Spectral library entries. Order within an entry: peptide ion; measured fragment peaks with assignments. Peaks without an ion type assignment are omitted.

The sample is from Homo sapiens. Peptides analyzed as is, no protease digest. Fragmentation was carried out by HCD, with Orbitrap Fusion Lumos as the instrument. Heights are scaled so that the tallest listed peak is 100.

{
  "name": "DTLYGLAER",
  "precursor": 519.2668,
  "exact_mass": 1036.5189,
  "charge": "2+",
  "peak_list": {"136.0759": [10, "immonium Y"], "175.1192": [7, "y1"], "187.1441": [2, "internal TL-CO"], "189.0871": [17, "a2"], "199.0715": [12, "b2-H2O"], "201.0875": [1, "internal AE"], "215.1389": [1, "internal TL"], "217.0821": [18, "b2"], "242.1501": [3, "internal GLA"], "249.1599": [8, "internal LY-CO"], "277.1545": [2, "internal LY"], "287.1346": [1, "y2-NH3"], "302.1716": [1, "a3"], "304.1621": [2, "y2"], "312.1555": [31, "b3-H2O"], "330.1659": [6, "b3"], "334.1764": [2, "internal LYG"], "354.6873": [2, "y6^2"], "358.1733": [2, "y3-NH3"], "375.1987": [10, "y3"], "488.2835": [8, "y4"], "510.2663": [1, "prec-H2O^2"], "528.2813": [2, "y5-NH3"], "545.3047": [82, "y5"], "691.3424": [2, "y6-NH3"], "708.3683": [100, "y6"], "821.4526": [33, "y7"]}
}
Confidence in the match: high

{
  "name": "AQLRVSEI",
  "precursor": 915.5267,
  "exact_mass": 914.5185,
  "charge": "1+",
  "peak_list": {"200.1030": [100, "b2"], "313.1865": [20, "b3"], "441.2930": [8, "a4"], "452.2619": [55, "b4-NH3"], "469.2881": [75, "b4"], "540.3636": [21, "a5"], "551.3301": [37, "b5-NH3"], "568.3586": [16, "b5"], "586.3194": [29, "y5-NH3"], "603.3467": [17, "y5"], "627.3950": [8, "a6"], "638.3649": [13, "b6-NH3"], "655.3912": [13, "b6"], "716.4343": [18, "y6"], "756.4356": [40, "a7"], "767.4036": [16, "b7-NH3"], "784.4324": [88, "b7"], "897.5164": [60, "prec-H2O"], "898.5034": [16, "prec-NH3"]}
}
Confidence in the match: high

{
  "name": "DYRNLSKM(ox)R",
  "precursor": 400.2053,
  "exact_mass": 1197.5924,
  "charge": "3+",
  "peak_list": {"136.0758": [19, "immonium Y"], "175.1190": [31, "y1"], "237.1451": [12, "y4-CH4SO^2"], "251.1025": [34, "a2"], "258.1561": [59, "y2-CH4SO"], "269.1439": [11, "y4^2"], "275.1246": [6, "b4^2"], "322.1530": [18, "y2"], "361.8627": [17, "y8^3"], "378.8718": [88, "prec-CH4SO^3"], "386.2511": [67, "y3-CH4SO"], "434.2140": [24, "internal YRN"], "435.1964": [19, "b3"], "450.2481": [24, "y3"], "473.2828": [81, "y4-CH4SO"], "510.2893": [17, "y8-CH4SO^2"], "521.2475": [15, "a4"], "532.2160": [6, "b4-NH3"], "537.2805": [25, "y4"], "542.2889": [8, "y8^2"], "547.2993": [12, "internal YRNL"], "549.2416": [100, "b4"], "634.3317": [24, "a5"], "662.3245": [23, "b5"], "749.3593": [12, "b6"]}
}
Confidence in the match: high

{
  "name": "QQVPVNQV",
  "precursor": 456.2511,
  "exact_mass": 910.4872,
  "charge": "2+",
  "peak_list": {"118.0865": [18, "y1"], "228.1342": [52, "y2-H2O"], "229.1184": [41, "y2-NH3"], "239.1140": [35, "b2-H2O"], "240.0979": [62, "b2-NH3"], "257.1246": [50, "b2"], "311.1713": [67, "internal PVN"], "338.1821": [100, "b3-H2O"], "339.1662": [42, "b3-NH3"], "343.1612": [28, "y3-NH3"], "356.1926": [98, "b3"], "439.2288": [17, "internal PVNQ"], "453.2453": [64, "b4"], "534.3043": [47, "b5-H2O"], "539.2800": [17, "y5-NH3"], "552.3137": [42, "b5"]}
}
Confidence in the match: high

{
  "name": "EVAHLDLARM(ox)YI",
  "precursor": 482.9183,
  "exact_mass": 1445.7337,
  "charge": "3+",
  "peak_list": {"110.0714": [19, "immonium H"], "132.1019": [18, "y1"], "136.0757": [53, "immonium Y"], "181.1084": [6, "internal AH-CO"], "201.1234": [27, "a2"], "209.1034": [19, "internal AH"], "251.1501": [6, "internal HL"], "324.1610": [6, "b6-H2O^2"], "366.1782": [6, "internal HLD"], "375.1815": [7, "internal ARM(ox)"], "419.2037": [34, "b4-H2O"], "437.2135": [16, "b4"], "494.2722": [58, "b9-H2O^2"], "532.2883": [17, "b5-H2O"], "534.3049": [11, "y4-CH4SO"], "567.7899": [100, "b10-H2O^2"], "598.3016": [14, "y4"], "605.3411": [19, "y5-CH4SO"], "647.3148": [88, "b6-H2O"], "669.3388": [22, "y5"], "760.3979": [19, "b7-H2O"], "782.4191": [7, "y6"], "833.4524": [8, "y7-CH4SO"], "879.4372": [7, "y7-H2O"], "897.4513": [10, "y7"], "946.5311": [11, "y8-CH4SO"], "1010.5388": [8, "y8"]}
}
Confidence in the match: high